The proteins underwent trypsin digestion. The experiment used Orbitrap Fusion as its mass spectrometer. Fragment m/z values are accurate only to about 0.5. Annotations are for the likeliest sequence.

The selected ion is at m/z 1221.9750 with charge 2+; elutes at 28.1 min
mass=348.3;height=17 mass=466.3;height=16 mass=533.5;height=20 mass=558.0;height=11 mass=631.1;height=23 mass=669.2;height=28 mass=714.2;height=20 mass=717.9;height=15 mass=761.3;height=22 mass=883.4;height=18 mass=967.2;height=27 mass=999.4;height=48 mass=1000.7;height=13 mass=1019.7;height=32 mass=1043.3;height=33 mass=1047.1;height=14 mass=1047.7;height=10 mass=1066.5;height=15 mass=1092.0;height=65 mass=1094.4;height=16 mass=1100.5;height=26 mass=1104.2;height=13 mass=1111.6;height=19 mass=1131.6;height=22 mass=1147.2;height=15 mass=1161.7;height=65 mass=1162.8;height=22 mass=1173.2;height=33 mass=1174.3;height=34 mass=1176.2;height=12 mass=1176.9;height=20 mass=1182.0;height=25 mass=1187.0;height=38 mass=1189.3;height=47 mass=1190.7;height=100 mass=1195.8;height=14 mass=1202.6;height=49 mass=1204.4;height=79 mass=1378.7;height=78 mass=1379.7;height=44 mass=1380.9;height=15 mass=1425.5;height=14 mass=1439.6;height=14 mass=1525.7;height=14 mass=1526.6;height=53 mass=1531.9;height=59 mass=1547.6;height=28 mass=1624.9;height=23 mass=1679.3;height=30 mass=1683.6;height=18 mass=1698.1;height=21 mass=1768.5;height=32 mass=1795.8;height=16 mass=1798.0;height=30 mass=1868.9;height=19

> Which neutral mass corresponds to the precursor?
2441.935 Da, from (m/z − 1.00728) × 2.

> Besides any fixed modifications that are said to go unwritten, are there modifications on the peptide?
None.

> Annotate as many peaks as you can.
[(533.5, "y4+"), (761.3, "y6+"), (1019.7, "y8+"), (1378.7, "y11+"), (1525.7, "y12+"), (1624.9, "y13+"), (1868.9, "y15+"), (999.4, "y16++"), (1100.5, "y18++"), (1795.8, "b16+"), (1047.7, "b10-H2O+"), (1379.7, "y11+ isotope")]

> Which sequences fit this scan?
1) GDASDEDEVFEDDEELDEEQK (confidence 99%)

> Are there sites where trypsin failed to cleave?
Missed sites: 0.